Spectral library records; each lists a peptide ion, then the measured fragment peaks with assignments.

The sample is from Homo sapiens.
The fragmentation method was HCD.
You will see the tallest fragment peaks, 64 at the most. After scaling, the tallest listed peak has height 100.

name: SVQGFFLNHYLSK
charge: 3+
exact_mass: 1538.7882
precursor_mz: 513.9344
peak_mz: [110.071, 114.091, 120.081, 129.102, 130.086, 136.075, 147.112, 157.133, 159.112, 168.076, 173.127, 175.118, 177.102, 185.127, 186.086, 187.107, 199.179, 205.096, 216.133, 228.134, 233.163, 234.144, 252.108, 267.147, 301.128, 316.128, 333.155, 347.227, 352.164, 381.199, 413.700, 415.169, 435.201, 437.740, 446.229, 462.210, 463.195, 495.229, 510.292, 511.280, 528.252, 584.806, 600.371, 613.320, 627.292, 641.339, 647.346, 659.838, 668.344, 668.840, 675.327, 689.336, 742.316, 744.359, 761.391, 826.393, 827.382, 841.389, 874.477, 962.447, 990.442, 1021.536, 1103.533, 1168.612]
ab: [7, 7, 50, 15, 5, 8, 11, 13, 100, 3, 4, 2, 9, 7, 6, 16, 2, 4, 6, 2, 5, 23, 4, 5, 3, 5, 8, 7, 5, 5, 5, 5, 6, 7, 6, 3, 6, 5, 11, 15, 8, 2, 5, 14, 9, 4, 12, 5, 15, 31, 5, 2, 11, 2, 23, 5, 8, 14, 19, 2, 6, 12, 2, 2]
ann: ["immonium H", null, "immonium F", "y1-H2O", "y1-NH3", "immonium Y", "y1", null, "a2", null, null, null, "internal GF-CO", null, "internal QG", "b2", null, "internal GF", "y2-H2O", "internal VQ", null, "y2", "internal NH", null, "internal HY", null, "internal QGF", "y3", "internal GFF", "y6^2", null, "internal NHY", null, "y7^2", null, null, null, null, "y4", "y8^2", "internal LNHY", "y9^2", null, "y10^2", null, null, "y5", null, "y11-H2O^2", "y11-NH3^2", null, null, null, "y6-NH3", "y6", null, null, null, "y7", null, null, "y8", null, "y9"]
Probability: 0.99